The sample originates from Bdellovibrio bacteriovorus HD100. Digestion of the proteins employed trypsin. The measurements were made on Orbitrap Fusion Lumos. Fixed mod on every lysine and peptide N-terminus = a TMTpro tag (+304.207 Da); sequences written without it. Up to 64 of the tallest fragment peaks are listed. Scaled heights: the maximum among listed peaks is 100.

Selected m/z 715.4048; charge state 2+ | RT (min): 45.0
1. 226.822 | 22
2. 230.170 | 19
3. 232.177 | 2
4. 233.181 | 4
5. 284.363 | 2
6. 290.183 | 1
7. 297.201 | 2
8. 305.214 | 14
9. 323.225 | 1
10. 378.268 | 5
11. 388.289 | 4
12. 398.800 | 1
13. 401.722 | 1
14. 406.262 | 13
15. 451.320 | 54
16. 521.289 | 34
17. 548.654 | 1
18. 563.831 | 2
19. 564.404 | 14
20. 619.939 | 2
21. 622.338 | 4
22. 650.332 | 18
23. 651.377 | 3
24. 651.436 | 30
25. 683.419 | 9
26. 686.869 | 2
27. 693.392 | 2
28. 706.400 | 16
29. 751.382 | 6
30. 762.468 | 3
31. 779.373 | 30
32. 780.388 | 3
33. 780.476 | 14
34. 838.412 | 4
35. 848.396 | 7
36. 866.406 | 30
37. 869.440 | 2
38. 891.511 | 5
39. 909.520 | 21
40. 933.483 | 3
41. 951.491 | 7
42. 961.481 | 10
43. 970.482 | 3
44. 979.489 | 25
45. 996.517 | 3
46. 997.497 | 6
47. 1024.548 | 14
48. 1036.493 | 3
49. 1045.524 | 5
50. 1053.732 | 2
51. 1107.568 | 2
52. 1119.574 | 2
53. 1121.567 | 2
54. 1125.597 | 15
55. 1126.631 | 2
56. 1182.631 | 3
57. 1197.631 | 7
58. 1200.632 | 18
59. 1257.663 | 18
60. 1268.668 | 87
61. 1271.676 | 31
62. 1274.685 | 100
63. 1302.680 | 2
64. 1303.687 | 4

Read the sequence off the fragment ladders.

Given a precursor m/z of 715.4048 and a charge of 2+, the neutral mass equals 1428.795 Da.

y fragments, read from the C-terminus, starting with one water and one proton (19.018):
y1 451.320: +432.302 = K(+304.21)
y2 564.404: +113.084 = L/I
y3 651.436: +87.032 = S
y4 780.476: +129.040 = E
y5 909.520: +129.044 = E
y6 1024.548: +115.028 = D
Remaining mass between the last y ion and MH+: 405.25 = T with the terminal +304.21

For the b series, read from the N-terminus and start from a proton (1.007):
b1 406.262: +405.255 = T with the terminal +304.21
b2 521.289: +115.027 = D
b3 650.332: +129.043 = E
b4 779.373: +129.041 = E
b5 866.406: +87.033 = S
b6 979.489: +113.083 = L/I
Beyond the last b ion, up to the whole peptide (MH+, less water): 432.30 = K(+304.21)

Peptide matched to the spectrum: TDEESLK, computed mass 1428.796 Da. These steps cannot tell L from I.

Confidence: 99%
Fragment matches: [(451.320, "y1"), (521.289, "b2"), (651.436, "y3"), (779.373, "b4"), (866.406, "b5"), (979.489, "b6"), (909.520, "y5"), (650.332, "b3"), (706.400, "parent-H2O++"), (780.476, "y4"), (564.404, "y2"), (305.214, "whole tag"), (1024.548, "y6"), (406.262, "b1"), (961.481, "b6-H2O"), (951.491, "a6"), (848.396, "b5-H2O"), (751.382, "a4"), (891.511, "y5-H2O"), (378.268, "a1"), (838.412, "a5"), (622.338, "a3"), (762.468, "y4-H2O")]